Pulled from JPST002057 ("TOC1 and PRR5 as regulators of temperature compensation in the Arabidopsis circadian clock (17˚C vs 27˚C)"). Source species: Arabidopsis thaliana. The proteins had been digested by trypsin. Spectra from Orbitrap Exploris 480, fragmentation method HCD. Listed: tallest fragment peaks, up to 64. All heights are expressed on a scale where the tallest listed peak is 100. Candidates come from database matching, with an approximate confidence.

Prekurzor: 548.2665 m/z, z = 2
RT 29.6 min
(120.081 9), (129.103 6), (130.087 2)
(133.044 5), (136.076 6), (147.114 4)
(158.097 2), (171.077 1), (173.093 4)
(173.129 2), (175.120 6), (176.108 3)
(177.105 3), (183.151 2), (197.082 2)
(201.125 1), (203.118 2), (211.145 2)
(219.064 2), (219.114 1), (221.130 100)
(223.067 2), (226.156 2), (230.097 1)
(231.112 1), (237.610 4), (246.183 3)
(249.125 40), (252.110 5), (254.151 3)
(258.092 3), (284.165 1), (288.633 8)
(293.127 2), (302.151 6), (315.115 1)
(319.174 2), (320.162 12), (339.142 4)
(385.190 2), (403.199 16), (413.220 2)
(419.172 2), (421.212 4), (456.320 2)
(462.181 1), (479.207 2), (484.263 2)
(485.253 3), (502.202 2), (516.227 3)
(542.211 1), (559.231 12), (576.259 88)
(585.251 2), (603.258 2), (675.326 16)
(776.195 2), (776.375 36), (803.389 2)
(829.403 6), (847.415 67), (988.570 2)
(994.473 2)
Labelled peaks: 175.120 = y_1 +R | 319.174 = y_3 +GS | 479.207 = y_4 +C(cam) | 576.259 = y_5 +P | 288.633 = y_5++ | 675.326 = y_6 +V | 776.375 = y_7 +T | 847.415 = y_8 +A | 994.473 = y_9 +F | 249.125 = b_2 +TF | 320.162 = b_3 +A | 421.212 = b_4 +T | 462.181 = y_4-NH3 | 559.231 = y_5-NH3 | 829.403 = y_8-H2O | 231.112 = b_2-H2O | 302.151 = b_3-H2O | 403.199 = b_4-H2O | 221.130 = a_2 | 173.093 = int(AT) | 173.129 = int(TV-CO) | 201.125 = int(TV) | 219.114 = int(FA) | 230.097 = int(PC(cam)-CO) | 258.092 = int(PC(cam)) | 315.115 = int(PC(cam)G) | 120.081 = imm F | 133.044 = imm C(cam)
Candidates, best first:
* TFATVPC(cam)GSR | 99%
PTMs: carbamidomethylation on C7
Calculated monoisotopic mass: 1094.5179 Da
Explained intensity: 83%
Bond coverage: 8 of 9
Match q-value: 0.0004